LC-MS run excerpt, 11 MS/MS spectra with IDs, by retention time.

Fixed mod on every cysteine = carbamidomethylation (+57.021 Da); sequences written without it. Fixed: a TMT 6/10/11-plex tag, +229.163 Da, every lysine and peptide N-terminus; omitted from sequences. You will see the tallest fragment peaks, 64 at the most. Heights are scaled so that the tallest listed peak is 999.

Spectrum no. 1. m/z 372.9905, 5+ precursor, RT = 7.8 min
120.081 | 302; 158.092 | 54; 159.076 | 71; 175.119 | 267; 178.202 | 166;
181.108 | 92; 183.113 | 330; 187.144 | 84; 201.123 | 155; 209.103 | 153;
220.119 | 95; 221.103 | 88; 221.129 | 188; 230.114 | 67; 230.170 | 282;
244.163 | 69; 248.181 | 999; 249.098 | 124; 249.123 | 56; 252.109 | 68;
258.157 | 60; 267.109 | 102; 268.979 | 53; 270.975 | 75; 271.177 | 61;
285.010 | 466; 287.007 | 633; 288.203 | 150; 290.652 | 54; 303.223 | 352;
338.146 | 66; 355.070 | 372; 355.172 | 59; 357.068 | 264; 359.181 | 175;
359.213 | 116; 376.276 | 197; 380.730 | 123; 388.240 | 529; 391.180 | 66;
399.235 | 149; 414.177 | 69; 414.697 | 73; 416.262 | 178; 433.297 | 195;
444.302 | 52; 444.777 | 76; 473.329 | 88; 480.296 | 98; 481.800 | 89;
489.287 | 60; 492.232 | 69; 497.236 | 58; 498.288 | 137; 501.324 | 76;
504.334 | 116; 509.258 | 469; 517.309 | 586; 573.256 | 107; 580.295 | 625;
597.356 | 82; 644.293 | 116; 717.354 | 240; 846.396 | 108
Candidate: TGTITTFEHAHNM(ox)R
Probability correct: 0.90
Calculated mass: 1859.9151 Da
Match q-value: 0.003
Precursor neutral mass: 1859.916 Da
Matched peaks:
  120.081 imm. F
  158.092 y_1-NH3
  175.119 y_1
  230.170 tag ion
  258.157 y_2-CH4SO
  303.223 a_1
  359.181 y_6-CH4SO++
  388.240 b_2
  391.180 y_6++
  489.287 b_3
  509.258 y_4-CH4SO
  573.256 y_4
  580.295 y_5-CH4SO
  644.293 y_5
  717.354 y_6-CH4SO
  846.396 y_7-CH4SO

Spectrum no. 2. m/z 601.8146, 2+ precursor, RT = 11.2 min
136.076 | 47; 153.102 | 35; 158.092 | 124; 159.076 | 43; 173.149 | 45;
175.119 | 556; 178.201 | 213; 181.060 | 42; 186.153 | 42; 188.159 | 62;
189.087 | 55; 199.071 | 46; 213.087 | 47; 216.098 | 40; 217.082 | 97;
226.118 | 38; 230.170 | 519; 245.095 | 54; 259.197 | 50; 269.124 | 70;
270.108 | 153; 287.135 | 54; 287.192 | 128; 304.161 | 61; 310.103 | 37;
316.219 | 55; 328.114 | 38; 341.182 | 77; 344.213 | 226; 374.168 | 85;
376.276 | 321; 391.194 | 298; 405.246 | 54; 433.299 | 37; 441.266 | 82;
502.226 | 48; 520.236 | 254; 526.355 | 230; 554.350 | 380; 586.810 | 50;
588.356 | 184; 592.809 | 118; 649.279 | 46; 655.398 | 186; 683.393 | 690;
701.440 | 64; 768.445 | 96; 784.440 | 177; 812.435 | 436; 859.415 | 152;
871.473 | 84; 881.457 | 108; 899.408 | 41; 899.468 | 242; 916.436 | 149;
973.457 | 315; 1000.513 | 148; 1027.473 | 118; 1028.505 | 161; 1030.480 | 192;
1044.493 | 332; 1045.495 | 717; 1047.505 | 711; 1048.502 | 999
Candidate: GGPLEESER
Probability correct: 0.99
Calculated mass: 1201.6142 Da
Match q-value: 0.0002
Precursor neutral mass: 1201.615 Da
Matched peaks:
  158.092 y_1-NH3
  175.119 y_1
  230.170 tag ion
  259.197 a_1
  287.135 y_2-NH3
  287.192 b_1
  304.161 y_2
  316.219 a_2
  344.213 b_2
  374.168 y_3-NH3
  391.194 y_3
  441.266 b_3
  502.226 y_4-H2O
  520.236 y_4
  526.355 a_4
  554.350 b_4
  592.809 p-H2O++
  649.279 y_5
  655.398 a_5
  683.393 b_5
  784.440 a_6
  812.435 b_6
  859.415 y_7
  871.473 a_7
  881.457 b_7-H2O
  899.408 y_8-NH3
  899.468 b_7
  916.436 y_8
  1000.513 a_8
  1028.505 b_8

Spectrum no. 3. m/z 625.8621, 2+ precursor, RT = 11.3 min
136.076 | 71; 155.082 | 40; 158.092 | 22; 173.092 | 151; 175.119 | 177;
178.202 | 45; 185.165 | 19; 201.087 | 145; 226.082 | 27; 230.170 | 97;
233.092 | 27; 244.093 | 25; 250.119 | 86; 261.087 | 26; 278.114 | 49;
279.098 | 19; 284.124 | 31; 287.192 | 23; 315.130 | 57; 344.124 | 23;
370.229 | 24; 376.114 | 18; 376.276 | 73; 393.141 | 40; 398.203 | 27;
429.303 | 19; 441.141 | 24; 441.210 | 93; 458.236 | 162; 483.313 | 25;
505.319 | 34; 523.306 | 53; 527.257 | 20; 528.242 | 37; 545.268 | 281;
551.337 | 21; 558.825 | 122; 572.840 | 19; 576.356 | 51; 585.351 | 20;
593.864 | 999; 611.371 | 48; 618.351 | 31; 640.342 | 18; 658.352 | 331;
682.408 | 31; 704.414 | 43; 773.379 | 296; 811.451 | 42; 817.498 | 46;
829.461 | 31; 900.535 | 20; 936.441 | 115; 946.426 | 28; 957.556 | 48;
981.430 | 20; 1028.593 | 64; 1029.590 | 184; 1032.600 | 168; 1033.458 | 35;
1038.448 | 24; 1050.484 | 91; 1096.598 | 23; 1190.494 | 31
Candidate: GM(ox)LQAEK
Probability correct: 0.90
Calculated mass: 1249.7106 Da
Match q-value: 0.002
Precursor neutral mass: 1249.710 Da
Matched peaks:
  230.170 tag ion
  287.192 b_1
  370.229 b_2-CH4SO
  376.276 y_1
  483.313 b_3-CH4SO
  505.319 y_2
  576.356 y_3
  593.864 p-CH4SO++
  611.371 b_4-CH4SO
  682.408 b_5-CH4SO
  704.414 y_4
  811.451 b_6-CH4SO
  817.498 y_5
  900.535 y_6-CH4SO

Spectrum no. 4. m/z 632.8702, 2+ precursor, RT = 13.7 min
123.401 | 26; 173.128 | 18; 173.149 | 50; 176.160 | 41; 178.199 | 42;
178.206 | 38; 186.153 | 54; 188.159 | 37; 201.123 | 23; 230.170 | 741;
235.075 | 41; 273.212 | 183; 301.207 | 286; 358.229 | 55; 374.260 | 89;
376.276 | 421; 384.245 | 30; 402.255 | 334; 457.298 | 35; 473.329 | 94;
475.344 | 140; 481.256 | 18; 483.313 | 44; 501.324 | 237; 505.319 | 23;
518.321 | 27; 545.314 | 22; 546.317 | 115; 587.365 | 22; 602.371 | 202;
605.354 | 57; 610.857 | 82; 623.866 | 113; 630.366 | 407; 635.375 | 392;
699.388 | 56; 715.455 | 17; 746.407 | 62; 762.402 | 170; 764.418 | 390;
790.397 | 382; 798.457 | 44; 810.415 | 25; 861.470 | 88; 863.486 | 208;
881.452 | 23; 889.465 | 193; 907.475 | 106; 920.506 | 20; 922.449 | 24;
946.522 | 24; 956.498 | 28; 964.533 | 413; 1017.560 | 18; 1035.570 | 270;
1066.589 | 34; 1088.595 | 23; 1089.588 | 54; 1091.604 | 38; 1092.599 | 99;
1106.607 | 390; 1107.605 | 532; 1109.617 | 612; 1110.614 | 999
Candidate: ATVECVK
Probability correct: 0.99
Calculated mass: 1263.7263 Da
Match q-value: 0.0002
Precursor neutral mass: 1263.726 Da
Matched peaks:
  173.128 internal TV-CO
  201.123 internal TV
  230.170 tag ion
  273.212 a_1
  301.207 b_1
  374.260 a_2
  376.276 y_1
  384.245 b_2-H2O
  402.255 b_2
  473.329 a_3
  475.344 y_2
  483.313 b_3-H2O
  501.324 b_3
  602.371 a_4
  623.866 p-H2O++
  630.366 b_4
  635.375 y_3
  746.407 y_4-H2O
  762.402 a_5
  764.418 y_4
  790.397 b_5
  861.470 a_6
  863.486 y_5
  889.465 b_6
  946.522 y_6-H2O
  964.533 y_6

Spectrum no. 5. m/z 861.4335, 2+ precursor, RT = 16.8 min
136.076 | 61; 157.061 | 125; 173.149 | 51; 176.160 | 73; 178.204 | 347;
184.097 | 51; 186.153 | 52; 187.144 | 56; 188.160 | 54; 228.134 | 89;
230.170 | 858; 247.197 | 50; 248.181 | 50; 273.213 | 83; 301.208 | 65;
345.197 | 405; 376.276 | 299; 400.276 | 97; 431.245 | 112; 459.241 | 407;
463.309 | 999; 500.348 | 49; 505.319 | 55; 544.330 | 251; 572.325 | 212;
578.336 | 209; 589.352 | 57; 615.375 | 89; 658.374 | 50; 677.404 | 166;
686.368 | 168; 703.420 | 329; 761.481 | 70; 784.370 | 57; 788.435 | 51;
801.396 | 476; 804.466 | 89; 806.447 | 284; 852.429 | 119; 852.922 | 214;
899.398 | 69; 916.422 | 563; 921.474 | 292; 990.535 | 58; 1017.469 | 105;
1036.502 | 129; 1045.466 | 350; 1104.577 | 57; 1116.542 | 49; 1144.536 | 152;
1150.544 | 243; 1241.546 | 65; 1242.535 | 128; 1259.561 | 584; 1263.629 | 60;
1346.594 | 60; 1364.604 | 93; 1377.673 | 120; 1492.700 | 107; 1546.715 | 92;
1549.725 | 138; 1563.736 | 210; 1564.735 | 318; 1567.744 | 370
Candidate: DNLNDDEVDSK
Probability correct: 0.99
Calculated mass: 1720.8521 Da
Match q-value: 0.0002
Precursor neutral mass: 1720.852 Da
Matched peaks:
  228.134 internal NL
  230.170 tag ion
  345.197 b_1
  376.276 y_1
  431.245 a_2
  459.241 b_2
  463.309 y_2
  544.330 a_3
  572.325 b_3
  578.336 y_3
  658.374 a_4
  677.404 y_4
  686.368 b_4
  784.370 b_5-NH3
  788.435 y_5-H2O
  801.396 b_5
  806.447 y_5
  852.429 p-H2O++
  852.922 p-NH3++
  899.398 b_6-NH3
  916.422 b_6
  921.474 y_6
  1017.469 a_7
  1036.502 y_7
  1045.466 b_7
  1116.542 a_8
  1144.536 b_8
  1150.544 y_8
  1241.546 b_9-H2O
  1242.535 b_9-NH3
  1259.561 b_9
  1263.629 y_9
  1346.594 b_10
  1377.673 y_10

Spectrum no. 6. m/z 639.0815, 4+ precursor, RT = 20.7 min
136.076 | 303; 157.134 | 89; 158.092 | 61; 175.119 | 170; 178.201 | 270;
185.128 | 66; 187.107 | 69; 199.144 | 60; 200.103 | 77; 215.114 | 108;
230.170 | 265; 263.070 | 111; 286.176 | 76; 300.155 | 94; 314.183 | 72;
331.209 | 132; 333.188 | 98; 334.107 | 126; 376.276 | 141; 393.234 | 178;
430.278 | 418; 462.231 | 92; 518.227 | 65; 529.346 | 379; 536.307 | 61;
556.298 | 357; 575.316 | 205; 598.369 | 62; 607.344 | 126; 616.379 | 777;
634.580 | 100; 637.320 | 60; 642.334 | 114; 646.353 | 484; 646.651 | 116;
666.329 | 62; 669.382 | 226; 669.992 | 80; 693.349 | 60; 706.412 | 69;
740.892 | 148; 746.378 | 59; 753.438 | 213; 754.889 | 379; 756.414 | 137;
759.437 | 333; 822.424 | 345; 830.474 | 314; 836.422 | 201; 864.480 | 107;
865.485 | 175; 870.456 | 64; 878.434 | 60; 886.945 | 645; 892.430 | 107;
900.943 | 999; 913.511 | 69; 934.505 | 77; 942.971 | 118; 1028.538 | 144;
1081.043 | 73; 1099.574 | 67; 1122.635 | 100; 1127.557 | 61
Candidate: YYLSNQERPQYEHSVVVGR
Probability correct: 0.99
Calculated mass: 2552.2975 Da
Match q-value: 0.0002
Precursor neutral mass: 2552.297 Da
Matched peaks:
  136.076 imm. Y
  158.092 y_1-NH3
  175.119 y_1
  187.107 internal SV
  199.144 internal VV
  215.114 y_2-NH3
  230.170 tag ion
  286.176 internal SVV
  314.183 y_3-NH3
  331.209 y_3
  393.234 b_1
  430.278 y_4
  518.227 internal PQYE
  529.346 y_5
  556.298 b_2
  598.369 y_6-H2O
  616.379 y_6
  634.580 p-H2O++++
  642.334 b_8++
  646.651 b_13+++
  669.382 b_3
  746.378 b_10-NH3++
  753.438 y_7
  754.889 b_10++
  756.414 b_4
  836.422 b_11++
  870.456 b_5
  892.430 b_12-NH3++
  900.943 b_12++
  942.971 y_16++
  1081.043 y_18++
  1127.557 b_7

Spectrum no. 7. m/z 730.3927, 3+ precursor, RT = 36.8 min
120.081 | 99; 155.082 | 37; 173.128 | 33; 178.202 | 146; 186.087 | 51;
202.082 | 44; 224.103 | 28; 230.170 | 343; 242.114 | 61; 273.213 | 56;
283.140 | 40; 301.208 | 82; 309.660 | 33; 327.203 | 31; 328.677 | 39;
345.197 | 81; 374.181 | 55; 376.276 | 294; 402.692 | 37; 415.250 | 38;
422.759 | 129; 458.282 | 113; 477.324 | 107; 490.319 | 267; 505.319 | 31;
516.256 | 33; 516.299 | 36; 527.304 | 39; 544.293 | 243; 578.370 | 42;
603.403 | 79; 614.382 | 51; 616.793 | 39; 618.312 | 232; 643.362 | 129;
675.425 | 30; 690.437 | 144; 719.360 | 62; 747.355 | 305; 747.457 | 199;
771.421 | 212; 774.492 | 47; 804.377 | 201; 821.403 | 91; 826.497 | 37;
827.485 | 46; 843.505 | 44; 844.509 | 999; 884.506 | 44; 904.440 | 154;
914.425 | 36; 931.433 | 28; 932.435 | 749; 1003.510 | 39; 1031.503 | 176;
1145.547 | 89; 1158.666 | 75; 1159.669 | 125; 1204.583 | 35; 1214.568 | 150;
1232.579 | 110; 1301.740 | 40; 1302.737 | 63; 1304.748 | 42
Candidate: DICEGQVNSLPGSINK
Probability correct: 0.99
Calculated mass: 2188.1564 Da
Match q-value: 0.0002
Precursor neutral mass: 2188.156 Da
Matched peaks:
  155.082 internal PG
  186.087 internal GQ
  202.082 internal NS
  224.103 internal PGS-H2O
  230.170 tag ion
  242.114 internal PGS
  345.197 b_1
  376.276 y_1
  422.759 y_6++
  458.282 b_2
  490.319 y_2
  603.403 y_3
  618.312 b_3
  690.437 y_4
  719.360 a_4
  747.355 b_4
  747.457 y_5
  804.377 b_5
  826.497 y_6-H2O
  827.485 y_6-NH3
  844.509 y_6
  904.440 a_6
  914.425 b_6-H2O
  932.435 b_6
  1003.510 a_7
  1031.503 b_7
  1145.547 b_8
  1158.666 y_9
  1204.583 a_9
  1214.568 b_9-H2O
  1232.579 b_9

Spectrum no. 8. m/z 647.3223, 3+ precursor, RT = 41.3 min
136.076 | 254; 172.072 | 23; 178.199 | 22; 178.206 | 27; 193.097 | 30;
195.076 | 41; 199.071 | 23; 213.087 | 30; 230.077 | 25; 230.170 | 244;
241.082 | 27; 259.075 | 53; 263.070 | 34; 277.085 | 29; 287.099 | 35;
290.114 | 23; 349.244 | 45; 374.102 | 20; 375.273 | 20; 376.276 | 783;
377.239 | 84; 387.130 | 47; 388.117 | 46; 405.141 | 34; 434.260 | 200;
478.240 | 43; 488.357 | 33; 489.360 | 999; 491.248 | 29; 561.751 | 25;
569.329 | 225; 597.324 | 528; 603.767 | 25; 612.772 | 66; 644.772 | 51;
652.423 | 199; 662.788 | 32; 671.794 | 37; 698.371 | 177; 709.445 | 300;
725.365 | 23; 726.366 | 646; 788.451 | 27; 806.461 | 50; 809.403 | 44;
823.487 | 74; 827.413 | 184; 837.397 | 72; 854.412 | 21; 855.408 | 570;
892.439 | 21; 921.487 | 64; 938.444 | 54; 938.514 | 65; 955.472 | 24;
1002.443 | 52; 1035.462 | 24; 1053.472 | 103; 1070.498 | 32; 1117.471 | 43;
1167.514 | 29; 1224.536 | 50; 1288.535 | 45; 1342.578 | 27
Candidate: FGYEEM(ox)DNGYLK
Probability correct: 0.99
Calculated mass: 1938.9439 Da
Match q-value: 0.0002
Precursor neutral mass: 1938.945 Da
Matched peaks:
  136.076 imm. Y
  172.072 internal NG
  230.077 internal DN
  230.170 tag ion
  259.075 internal EM(ox)-H2O
  263.070 internal M(ox)D
  277.085 internal EM(ox)
  287.099 internal DNG
  349.244 a_1
  376.276 y_1
  377.239 b_1
  434.260 b_2
  489.360 y_2
  569.329 a_3
  597.324 b_3
  652.423 y_3
  698.371 a_4
  709.445 y_4
  726.366 b_4
  806.461 y_5-NH3
  823.487 y_5
  827.413 a_5
  837.397 b_5-H2O
  855.408 b_5
  921.487 y_6-NH3
  938.444 b_6-CH4SO
  938.514 y_6
  1002.443 b_6
  1053.472 b_7-CH4SO
  1117.471 b_7
  1167.514 b_8-CH4SO
  1224.536 b_9-CH4SO
  1288.535 b_9

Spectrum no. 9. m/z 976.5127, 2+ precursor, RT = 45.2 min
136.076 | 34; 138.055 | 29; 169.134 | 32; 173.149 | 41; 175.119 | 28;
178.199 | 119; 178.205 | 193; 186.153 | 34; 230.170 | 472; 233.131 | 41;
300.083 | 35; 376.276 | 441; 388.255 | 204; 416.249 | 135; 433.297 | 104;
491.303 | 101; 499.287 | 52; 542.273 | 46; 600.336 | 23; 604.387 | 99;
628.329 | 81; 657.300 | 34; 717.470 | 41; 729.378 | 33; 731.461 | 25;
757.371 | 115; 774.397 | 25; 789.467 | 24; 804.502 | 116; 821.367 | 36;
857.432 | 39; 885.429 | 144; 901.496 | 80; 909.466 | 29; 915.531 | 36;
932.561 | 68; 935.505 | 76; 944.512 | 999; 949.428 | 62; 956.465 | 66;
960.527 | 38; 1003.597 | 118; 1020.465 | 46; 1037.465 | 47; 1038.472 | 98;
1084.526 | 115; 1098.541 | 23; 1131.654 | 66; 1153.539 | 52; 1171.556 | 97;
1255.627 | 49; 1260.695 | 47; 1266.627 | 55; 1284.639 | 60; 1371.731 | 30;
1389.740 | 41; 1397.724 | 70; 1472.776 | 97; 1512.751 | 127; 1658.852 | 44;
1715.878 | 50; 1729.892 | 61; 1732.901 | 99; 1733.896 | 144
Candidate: WM(ox)EEQAQSLIDK
Probability correct: 0.99
Calculated mass: 1951.0127 Da
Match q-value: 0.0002
Precursor neutral mass: 1951.011 Da
Matched peaks:
  230.170 tag ion
  376.276 y_1
  388.255 a_1
  416.249 b_1
  491.303 y_2
  499.287 b_2-CH4SO
  604.387 y_3
  628.329 b_3-CH4SO
  717.470 y_4
  757.371 b_4-CH4SO
  804.502 y_5
  821.367 b_4
  885.429 b_5-CH4SO
  915.531 y_6-NH3
  932.561 y_6
  944.512 p-CH4SO++
  949.428 b_5
  956.465 b_6-CH4SO
  1003.597 y_7
  1020.465 b_6
  1084.526 b_7-CH4SO
  1131.654 y_8
  1171.556 b_8-CH4SO
  1260.695 y_9
  1284.639 b_9-CH4SO
  1371.731 y_10-H2O
  1389.740 y_10
  1397.724 b_10-CH4SO
  1472.776 y_11-CH4SO
  1512.751 b_11-CH4SO

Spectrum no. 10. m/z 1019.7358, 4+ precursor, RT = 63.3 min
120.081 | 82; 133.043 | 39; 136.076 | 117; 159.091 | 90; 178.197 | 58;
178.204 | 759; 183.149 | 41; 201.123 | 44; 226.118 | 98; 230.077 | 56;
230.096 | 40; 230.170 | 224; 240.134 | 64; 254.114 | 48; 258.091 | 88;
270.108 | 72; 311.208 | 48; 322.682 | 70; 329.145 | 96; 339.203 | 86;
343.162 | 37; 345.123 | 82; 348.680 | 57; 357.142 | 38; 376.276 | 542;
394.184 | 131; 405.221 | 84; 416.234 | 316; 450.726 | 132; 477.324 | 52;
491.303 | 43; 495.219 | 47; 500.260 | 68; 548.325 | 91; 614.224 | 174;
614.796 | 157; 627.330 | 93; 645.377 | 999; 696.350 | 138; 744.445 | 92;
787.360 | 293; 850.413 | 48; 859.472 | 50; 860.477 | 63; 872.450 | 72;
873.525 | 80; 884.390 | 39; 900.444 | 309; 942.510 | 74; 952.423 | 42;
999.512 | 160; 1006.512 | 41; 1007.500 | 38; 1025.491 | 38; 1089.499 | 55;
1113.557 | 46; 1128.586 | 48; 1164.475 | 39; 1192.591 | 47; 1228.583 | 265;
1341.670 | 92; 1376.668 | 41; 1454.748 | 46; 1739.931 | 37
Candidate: ADPNCIVNDLLTPCSPGDPGAIEM(ox)TWM(ox)DVPGDK
Probability correct: 0.98
Calculated mass: 4074.9089 Da
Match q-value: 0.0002
Precursor neutral mass: 4074.914 Da
Matched peaks:
  133.043 imm. C(cam)
  159.091 imm. W
  226.118 internal PGA
  230.077 internal ND
  230.096 internal PC-CO
  230.170 tag ion
  258.091 internal PC
  270.108 internal PGD
  329.145 internal VND
  339.203 internal PGAI
  343.162 internal NDL
  345.123 internal PCS
  357.142 internal SPGD
  376.276 y_1
  416.234 b_2
  491.303 y_2
  495.219 internal PGDPGA
  548.325 y_3
  614.224 internal PCSPGD
  627.330 b_4
  645.377 y_4
  744.445 y_5
  787.360 b_5
  859.472 y_6
  872.450 a_6
  900.444 b_6
  942.510 y_7-CH4SO
  999.512 b_7
  1006.512 y_7
  1113.557 b_8
  1128.586 y_8-CH4SO
  1192.591 y_8
  1228.583 b_9
  1341.670 b_10
  1376.668 y_10-CH4SO
  1454.748 b_11

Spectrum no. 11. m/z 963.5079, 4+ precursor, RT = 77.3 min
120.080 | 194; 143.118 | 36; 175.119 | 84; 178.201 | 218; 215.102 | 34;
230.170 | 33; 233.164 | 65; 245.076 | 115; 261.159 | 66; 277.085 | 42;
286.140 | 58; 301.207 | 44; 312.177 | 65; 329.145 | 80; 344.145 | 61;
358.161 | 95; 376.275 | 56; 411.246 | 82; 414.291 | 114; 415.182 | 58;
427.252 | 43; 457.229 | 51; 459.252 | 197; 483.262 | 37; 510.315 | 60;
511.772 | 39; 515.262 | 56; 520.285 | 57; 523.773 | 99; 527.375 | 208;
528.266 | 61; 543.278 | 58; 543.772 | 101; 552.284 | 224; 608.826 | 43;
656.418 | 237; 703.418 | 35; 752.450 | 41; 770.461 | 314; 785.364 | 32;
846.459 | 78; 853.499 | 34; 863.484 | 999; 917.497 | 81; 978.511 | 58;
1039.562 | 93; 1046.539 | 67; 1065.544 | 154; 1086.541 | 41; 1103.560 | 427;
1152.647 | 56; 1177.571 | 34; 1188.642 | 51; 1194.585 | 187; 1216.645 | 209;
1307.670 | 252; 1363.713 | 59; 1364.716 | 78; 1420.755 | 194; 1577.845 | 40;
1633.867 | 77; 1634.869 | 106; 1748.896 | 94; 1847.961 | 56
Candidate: ALLENM(ox)EGLFLAVDEIVDGGVILESDPQQVVHR
Probability correct: 0.99
Calculated mass: 3850.0025 Da
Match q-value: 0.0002
Precursor neutral mass: 3850.002 Da
Matched peaks:
  120.080 imm. F
  175.119 y_1
  215.102 internal VD
  230.170 tag ion
  233.164 internal LF-CO
  245.076 internal DE
  261.159 internal LF
  277.085 internal M(ox)E
  286.140 internal AVD
  301.207 b_1
  312.177 y_2
  329.145 internal VDGG
  344.145 internal VDE
  358.161 internal DEI
  411.246 y_3
  414.291 b_2
  415.182 internal AVDE
  457.229 internal VDEI
  510.315 y_4
  527.375 b_3
  656.418 b_4
  752.450 b_5-H2O
  770.461 b_5
  846.459 y_7-NH3
  853.499 b_6-CH4SO
  863.484 y_7
  917.497 b_6
  978.511 y_8
  1039.562 b_8-CH4SO
  1046.539 b_7
  1065.544 y_9
  1086.541 b_8-NH3
  1103.560 b_8
  1152.647 b_9-CH4SO
  1188.642 a_9
  1194.585 y_10
  1216.645 b_9
  1307.670 y_11
  1363.713 b_10
  1364.716 b_10 iso1
  1420.755 y_12
  1633.867 y_15
  1634.869 y_15 iso1
  1748.896 y_16
  1847.961 y_17

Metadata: This one is from Mus musculus. Recorded for this sample: run type: fraction series; material: liver; genotype: Hlcs floxed; time: 24 h fasted; tmt mix: eGFP-injected control and iCre-injected Hlcs liver knockout; fraction: 1. The sample was digested using trypsin. Instrument used: Orbitrap Fusion Lumos. Fragmentation used: HCD.